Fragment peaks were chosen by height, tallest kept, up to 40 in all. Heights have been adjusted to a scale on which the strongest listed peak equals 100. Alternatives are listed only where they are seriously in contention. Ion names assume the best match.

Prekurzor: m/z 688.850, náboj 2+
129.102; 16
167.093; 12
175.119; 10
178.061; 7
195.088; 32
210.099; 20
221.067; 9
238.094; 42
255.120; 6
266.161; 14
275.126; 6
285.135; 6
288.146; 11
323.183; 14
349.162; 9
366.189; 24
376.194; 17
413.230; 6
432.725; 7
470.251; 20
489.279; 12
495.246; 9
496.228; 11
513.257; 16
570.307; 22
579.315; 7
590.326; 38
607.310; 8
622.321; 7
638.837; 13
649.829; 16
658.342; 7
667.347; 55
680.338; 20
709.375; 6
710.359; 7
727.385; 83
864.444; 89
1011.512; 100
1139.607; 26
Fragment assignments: 175.119: y1, 376.194: y4, 489.279: y5, 590.326: y6, 727.385: y7, 864.444: y8, 432.725: y8^2+, 1011.512: y9, 1139.607: y10, 570.307: y10^2+, 638.837: y11^2+, 238.094: b2, 366.189: b3, 513.257: b4, 709.375: y7-H2O, 710.359: y7-NH3, 349.162: b3-NH3, 495.246: b4-H2O, 496.228: b4-NH3, 210.099: a2, 680.338: parent-NH3^2+, 266.161: int. HK, 275.126: int. HH, 285.135: int. FH, 413.230: int. HKF
Leading candidate: [+43.0058]-GHKFHHTIGGSR
Match confidence: 0.99
Formula: C59H89N23O16
Intensity explained: 73%
Bond coverage: 9 of 11
Species: Homo sapiens
Measured neutral mass: 1375.685 Da
Order not fixed by the main ion series: G9-S11

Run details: Organism(s): Homo sapiens. Conditions of this sample: clinical group: histologically normal; time: adult; material: natural killer cells; extract: basic reversed-phase peptide fractionation; method: basic reversed-phase fractionation, LTQ Orbitrap Elite; fraction: 11. Protein cleavage by trypsin. Peptide fragmentation: HCD.